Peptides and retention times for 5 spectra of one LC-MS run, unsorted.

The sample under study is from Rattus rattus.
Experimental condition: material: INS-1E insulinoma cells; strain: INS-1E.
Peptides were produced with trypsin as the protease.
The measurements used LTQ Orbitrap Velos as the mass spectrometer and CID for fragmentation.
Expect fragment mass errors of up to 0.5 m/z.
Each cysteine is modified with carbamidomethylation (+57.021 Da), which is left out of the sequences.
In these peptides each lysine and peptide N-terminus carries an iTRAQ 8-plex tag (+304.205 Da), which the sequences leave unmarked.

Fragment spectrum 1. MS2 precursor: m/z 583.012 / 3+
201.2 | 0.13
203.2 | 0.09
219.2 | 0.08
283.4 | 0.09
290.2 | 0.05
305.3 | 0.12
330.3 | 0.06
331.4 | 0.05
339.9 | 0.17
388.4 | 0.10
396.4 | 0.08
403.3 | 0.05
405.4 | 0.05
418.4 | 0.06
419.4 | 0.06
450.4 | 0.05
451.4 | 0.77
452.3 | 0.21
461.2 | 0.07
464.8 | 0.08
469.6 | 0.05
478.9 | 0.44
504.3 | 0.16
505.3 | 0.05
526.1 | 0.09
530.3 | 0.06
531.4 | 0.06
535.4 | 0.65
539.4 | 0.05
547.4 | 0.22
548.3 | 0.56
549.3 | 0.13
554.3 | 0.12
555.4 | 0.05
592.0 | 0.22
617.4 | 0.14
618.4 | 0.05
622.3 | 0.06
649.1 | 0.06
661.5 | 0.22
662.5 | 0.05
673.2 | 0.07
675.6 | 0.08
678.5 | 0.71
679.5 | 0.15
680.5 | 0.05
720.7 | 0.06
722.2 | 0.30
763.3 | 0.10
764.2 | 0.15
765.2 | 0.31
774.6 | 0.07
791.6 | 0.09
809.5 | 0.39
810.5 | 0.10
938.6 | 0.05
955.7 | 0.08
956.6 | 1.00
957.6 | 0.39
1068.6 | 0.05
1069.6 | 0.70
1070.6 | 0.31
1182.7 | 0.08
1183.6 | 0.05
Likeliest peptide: FLDEFLLNK
Reliability: near certain
Labelled peaks: 956.6 (b5), 451.4 (y1), 678.5 (y3), 1069.6 (b6), 535.4 (b6^2+), 478.9 (b5^2+), 957.6 (b5 13C), 809.5 (b4), 1070.6 (b6 13C), 661.5 (y3-NH3), 592.0 (y7^2+ or b7^2+), 547.4 (b2-H2O or y2-H2O), 339.9 (y3^2+), 679.5 (y3 13C), 810.5 (b4 13C), 283.4 (y2^2+ or b2^2+), 791.6 (y4), 396.4 (y4^2+ or b4-H2O^2+), 774.6 (y4-NH3), 680.5 (b3), 938.6 (y5), 405.4 (b4^2+)
RT: 83.8 min

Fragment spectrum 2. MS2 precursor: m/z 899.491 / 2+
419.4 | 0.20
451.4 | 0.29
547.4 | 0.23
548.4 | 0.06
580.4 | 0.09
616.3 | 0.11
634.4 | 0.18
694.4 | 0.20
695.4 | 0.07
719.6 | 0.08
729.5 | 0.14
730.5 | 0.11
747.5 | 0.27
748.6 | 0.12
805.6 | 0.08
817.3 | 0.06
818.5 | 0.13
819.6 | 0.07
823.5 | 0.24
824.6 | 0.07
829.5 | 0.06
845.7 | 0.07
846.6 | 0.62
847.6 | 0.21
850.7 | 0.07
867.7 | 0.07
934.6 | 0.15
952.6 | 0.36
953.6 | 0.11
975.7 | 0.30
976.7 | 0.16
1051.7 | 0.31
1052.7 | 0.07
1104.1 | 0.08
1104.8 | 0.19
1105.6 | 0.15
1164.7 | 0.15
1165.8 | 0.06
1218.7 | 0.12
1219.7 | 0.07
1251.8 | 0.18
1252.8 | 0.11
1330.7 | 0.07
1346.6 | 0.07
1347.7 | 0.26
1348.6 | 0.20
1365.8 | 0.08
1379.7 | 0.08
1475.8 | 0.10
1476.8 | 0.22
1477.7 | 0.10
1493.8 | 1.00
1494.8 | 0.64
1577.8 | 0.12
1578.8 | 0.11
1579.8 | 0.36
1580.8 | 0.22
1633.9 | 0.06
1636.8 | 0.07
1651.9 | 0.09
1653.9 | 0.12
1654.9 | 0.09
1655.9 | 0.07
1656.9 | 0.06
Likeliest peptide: NQSLVEENEK
Reliability: near certain
Labelled peaks: 846.6 (b5), 952.6 (y5), 1051.7 (y6), 975.7 (b6), 451.4 (y1), 747.5 (b4), 1347.7 (b9), 823.5 (y4), 547.4 (b2), 847.6 (b5 13C), 1348.6 (b9 13C), 419.4 (b1), 694.4 (y3), 1104.8 (b7), 1251.8 (y8), 634.4 (b3), 976.7 (b6 13C), 1105.6 (b7 13C), 1164.7 (y7), 934.6 (y5-H2O), 729.5 (b4-H2O), 818.5 (a5), 1218.7 (b8), 748.6 (b4 13C), 616.3 (b3-H2O), 953.6 (y5 13C), 1252.8 (y8 13C), 580.4 (y2), 719.6 (a4), 1379.7 (y9), 805.6 (y4-H2O), 824.6 (y4 13C), 1330.7 (b9-NH3), 1219.7 (b8 13C), 1052.7 (y6 13C), 695.4 (y3 13C), 829.5 (b5-NH3), 1165.8 (y7 13C), 548.4 (b2 13C)
RT: 23.9 min

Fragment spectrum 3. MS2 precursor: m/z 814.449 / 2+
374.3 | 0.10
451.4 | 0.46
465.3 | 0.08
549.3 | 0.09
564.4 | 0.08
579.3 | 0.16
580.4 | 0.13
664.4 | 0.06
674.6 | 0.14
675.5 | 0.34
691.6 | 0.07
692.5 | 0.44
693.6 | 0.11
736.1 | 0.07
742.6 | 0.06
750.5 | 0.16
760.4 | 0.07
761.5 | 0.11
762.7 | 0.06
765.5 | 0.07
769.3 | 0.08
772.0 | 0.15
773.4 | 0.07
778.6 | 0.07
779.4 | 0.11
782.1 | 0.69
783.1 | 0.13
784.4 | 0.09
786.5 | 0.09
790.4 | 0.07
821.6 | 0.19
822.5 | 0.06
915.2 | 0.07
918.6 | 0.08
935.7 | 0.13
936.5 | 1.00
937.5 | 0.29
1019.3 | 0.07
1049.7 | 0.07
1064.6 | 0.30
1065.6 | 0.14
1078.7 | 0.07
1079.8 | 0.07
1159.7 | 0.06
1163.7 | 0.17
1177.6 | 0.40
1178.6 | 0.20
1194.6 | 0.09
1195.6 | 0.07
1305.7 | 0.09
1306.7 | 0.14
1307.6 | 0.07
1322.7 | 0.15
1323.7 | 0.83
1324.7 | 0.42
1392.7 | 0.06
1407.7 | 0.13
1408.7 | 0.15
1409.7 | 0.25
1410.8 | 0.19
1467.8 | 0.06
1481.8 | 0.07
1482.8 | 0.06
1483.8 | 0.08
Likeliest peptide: CNLEDQIK
Reliability: near certain
Labelled peaks: 936.5 (y5), 451.4 (y1), 692.5 (y3), 1177.6 (b7), 675.5 (y3-NH3 or b3-NH3), 1064.6 (b6), 937.5 (y5 13C), 1178.6 (b7 13C), 821.6 (b4), 1163.7 (y7), 579.3 (b2), 1065.6 (b6 13C), 693.6 (y3 13C), 564.4 (y2), 918.6 (y5-H2O), 465.3 (b1), 790.4 (y4-NH3), 1049.7 (y6), 822.5 (b4 13C), 664.4 (a3), 1159.7 (b7-H2O)
RT: 45.1 min

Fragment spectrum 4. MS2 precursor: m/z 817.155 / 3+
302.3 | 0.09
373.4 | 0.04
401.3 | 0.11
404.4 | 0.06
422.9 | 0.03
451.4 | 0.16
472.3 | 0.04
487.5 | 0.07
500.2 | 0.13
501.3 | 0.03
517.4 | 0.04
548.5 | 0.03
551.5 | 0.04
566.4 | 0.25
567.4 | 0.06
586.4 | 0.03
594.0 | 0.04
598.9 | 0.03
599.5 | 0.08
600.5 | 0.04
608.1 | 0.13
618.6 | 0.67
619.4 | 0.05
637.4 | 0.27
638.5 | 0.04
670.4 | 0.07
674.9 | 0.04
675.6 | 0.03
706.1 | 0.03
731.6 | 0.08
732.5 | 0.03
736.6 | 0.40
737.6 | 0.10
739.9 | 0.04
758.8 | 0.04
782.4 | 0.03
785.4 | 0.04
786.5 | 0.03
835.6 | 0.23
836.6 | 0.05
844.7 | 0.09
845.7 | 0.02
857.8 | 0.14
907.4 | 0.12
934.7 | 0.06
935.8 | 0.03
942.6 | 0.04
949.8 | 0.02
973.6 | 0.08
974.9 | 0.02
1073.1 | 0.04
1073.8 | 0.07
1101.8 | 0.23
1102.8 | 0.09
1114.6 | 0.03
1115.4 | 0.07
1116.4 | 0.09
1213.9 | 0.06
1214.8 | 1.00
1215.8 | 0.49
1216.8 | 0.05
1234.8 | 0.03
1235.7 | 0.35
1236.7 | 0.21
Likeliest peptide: VLTILEQIPGM[+15.9949]VVVADK
Reliability: near certain
Labelled peaks: 1214.8 (b8), 618.6 (y9^2+ or b3), 1215.8 (b8 13C), 736.6 (y4), 1235.7 (y9), 637.4 (y3), 566.4 (y2), 835.6 (y5), 1101.8 (b7), 1236.7 (y9 13C), 451.4 (y1), 857.8 (b13^2+), 608.1 (b8^2+), 907.4 (b14^2+ or y14-H2O^2+), 737.6 (y4 13C), 1102.8 (b7 13C), 844.7 (b5), 731.6 (b4), 973.6 (b6), 934.7 (y6), 404.4 (b1), 567.4 (y2 13C), 836.6 (y5 13C), 638.5 (y3 13C), 517.4 (b2), 935.8 (y6 13C), 548.5 (y2-H2O), 732.5 (b4 13C), 845.7 (b5 13C)
RT: 91.0 min

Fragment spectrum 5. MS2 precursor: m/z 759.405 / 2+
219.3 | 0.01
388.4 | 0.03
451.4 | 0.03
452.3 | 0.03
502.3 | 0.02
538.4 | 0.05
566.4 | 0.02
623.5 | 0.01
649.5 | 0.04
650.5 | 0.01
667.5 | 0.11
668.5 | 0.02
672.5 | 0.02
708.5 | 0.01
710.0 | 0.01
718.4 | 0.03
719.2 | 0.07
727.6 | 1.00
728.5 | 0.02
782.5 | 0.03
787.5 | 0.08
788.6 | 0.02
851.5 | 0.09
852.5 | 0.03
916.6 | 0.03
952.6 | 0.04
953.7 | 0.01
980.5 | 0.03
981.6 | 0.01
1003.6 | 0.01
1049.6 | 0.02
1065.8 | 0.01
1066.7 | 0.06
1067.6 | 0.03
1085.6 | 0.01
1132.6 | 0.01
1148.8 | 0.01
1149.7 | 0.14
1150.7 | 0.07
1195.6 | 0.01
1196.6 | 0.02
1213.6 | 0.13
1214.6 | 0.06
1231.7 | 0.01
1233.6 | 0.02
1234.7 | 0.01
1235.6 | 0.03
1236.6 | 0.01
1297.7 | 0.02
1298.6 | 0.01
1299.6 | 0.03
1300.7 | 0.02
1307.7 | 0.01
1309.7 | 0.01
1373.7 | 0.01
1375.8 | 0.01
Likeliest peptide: M[+15.9949]NGLDESK
Reliability: near certain
Labelled peaks: 667.5 (y3), 851.5 (b5), 1066.7 (y7), 649.5 (y3-H2O), 952.6 (y6), 1067.6 (b7), 980.5 (b6), 782.5 (y4), 852.5 (b5 13C), 452.3 (b1), 718.4 (b4-H2O), 451.4 (y1), 668.5 (y3 13C), 953.7 (y6 13C), 981.6 (b6 13C), 650.5 (y3-H2O 13C)
RT: 13.5 min